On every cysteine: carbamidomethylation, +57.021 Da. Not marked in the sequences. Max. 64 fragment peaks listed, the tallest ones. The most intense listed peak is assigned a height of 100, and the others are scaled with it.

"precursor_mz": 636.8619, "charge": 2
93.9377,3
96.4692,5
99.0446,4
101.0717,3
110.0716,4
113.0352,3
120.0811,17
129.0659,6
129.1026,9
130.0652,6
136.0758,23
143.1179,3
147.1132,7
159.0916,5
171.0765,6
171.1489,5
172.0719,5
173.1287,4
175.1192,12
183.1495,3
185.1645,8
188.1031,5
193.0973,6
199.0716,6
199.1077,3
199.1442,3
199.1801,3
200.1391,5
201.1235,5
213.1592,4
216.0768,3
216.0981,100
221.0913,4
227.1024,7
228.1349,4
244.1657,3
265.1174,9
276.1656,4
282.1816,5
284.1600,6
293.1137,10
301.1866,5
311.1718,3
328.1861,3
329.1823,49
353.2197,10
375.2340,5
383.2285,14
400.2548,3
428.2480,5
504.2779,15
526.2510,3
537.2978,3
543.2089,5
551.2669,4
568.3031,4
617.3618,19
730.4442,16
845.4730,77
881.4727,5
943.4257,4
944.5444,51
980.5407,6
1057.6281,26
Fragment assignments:
175.1192  y1 +R
276.1656  y2 +T
375.2340  y3 +V
504.2779  y4 +E
617.3618  y5 +I
730.4442  y6 +L
845.4730  y7 +D
944.5444  y8 +V
1057.6281  y9 +L
216.0981  b2 +TN
329.1823  b3 +L
428.2480  b4 +V
199.0716  b2-NH3
311.1718  b3-H2O
526.2510  b5-NH3
980.5407  b9-NH3
188.1031  a2
301.1866  a3
400.2548  a4
173.1287  int VT-CO
185.1645  int LV-CO
200.1391  int NL-CO
201.1235  int VT
213.1592  int LV
228.1349  int NL
328.1861  int LVD
Likeliest peptide: TNLVDLIEVTR (0.99)
Mods: none | Formula: C55H97N15O19 | Explained intensity: 66% | Bond coverage: 9 of 10 | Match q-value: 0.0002 | Source protein: Unc-59 (WBGene00115601, A0A2A6BKR7) | Residues whose order the peaks leave open: T1-N2

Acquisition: Organisms in this study: Caenorhabditis briggsae and Pristionchus pacificus. Sample conditions: material: whole animals (gravid adults); genotype: wild type; treatment: IgG control (rabbit IgG); time: adult; extract: immunoprecipitation. Proteolysis: trypsin. The spectra come from Q Exactive Plus, and fragmentation was by HCD.